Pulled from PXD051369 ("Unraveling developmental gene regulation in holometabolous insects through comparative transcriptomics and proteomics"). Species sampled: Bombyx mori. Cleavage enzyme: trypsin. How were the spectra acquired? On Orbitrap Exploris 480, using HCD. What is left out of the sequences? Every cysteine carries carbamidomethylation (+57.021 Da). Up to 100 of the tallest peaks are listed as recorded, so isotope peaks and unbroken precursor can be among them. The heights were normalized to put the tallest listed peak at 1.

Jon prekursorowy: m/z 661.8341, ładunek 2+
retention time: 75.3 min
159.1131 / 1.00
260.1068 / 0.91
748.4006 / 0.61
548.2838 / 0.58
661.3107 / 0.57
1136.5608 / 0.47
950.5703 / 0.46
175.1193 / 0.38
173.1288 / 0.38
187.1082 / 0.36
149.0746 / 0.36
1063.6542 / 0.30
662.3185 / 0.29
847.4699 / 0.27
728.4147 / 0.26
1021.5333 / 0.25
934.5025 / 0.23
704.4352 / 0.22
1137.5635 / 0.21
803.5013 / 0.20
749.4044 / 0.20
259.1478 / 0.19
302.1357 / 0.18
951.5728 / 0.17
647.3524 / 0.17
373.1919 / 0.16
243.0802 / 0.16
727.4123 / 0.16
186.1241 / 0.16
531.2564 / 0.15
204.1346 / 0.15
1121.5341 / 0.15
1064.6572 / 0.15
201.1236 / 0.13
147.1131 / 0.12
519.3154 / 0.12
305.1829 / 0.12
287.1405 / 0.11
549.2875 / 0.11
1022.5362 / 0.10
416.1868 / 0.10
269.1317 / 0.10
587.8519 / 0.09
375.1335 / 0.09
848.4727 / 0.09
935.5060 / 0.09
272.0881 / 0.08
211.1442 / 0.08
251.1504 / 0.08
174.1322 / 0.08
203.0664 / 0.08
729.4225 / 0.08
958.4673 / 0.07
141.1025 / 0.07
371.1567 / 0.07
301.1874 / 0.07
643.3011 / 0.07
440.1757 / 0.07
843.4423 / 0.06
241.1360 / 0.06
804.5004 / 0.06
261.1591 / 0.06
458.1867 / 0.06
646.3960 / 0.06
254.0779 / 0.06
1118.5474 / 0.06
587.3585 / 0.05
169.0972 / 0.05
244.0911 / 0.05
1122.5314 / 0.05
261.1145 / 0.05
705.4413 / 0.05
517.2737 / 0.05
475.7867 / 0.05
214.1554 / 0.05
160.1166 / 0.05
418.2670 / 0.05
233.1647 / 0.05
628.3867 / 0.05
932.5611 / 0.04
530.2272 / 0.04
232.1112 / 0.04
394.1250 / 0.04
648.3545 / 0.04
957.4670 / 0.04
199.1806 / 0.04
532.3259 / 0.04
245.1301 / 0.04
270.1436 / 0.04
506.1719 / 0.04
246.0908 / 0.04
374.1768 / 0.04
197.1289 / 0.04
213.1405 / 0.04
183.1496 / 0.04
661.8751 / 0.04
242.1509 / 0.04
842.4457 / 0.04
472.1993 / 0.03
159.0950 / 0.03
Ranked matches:
1. SVDSSVTVPFER (very high, 99%)
Modifications: none
Chemical formula: C57H91N15O21
Monoisotopic mass: 1321.6514 Da
Precursor mass error: +1.7 ppm
Intensity explained: 39%
Bonds covered: 8 of 11
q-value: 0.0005
Protein match: tyrosinase (A0A8R2R5Q3)
Location: 547-558
Organism: Bombyx mori
Precursor neutral mass: 1321.654 Da
What each peak is:
a2	159.1131
y6	748.4006
y4	548.2838
y10	1136.5608
y1	175.1193
b2	187.1082
y7	847.4699
y9	1021.5333
y8	934.5025
y10 M+1	1137.5635
y6 M+1	749.4044
b3	302.1357
y5	647.3524
y4-NH3	531.2564
y4 M+1	549.2875
y9 M+1	1022.5362
y7 M+1	848.4727
y8 M+1	935.5060
b4-H2O	371.1567
b5-H2O	458.1867
y10-H2O	1118.5474
b2-H2O	169.0972
a2 M+1	160.1166
y5 M+1	648.3545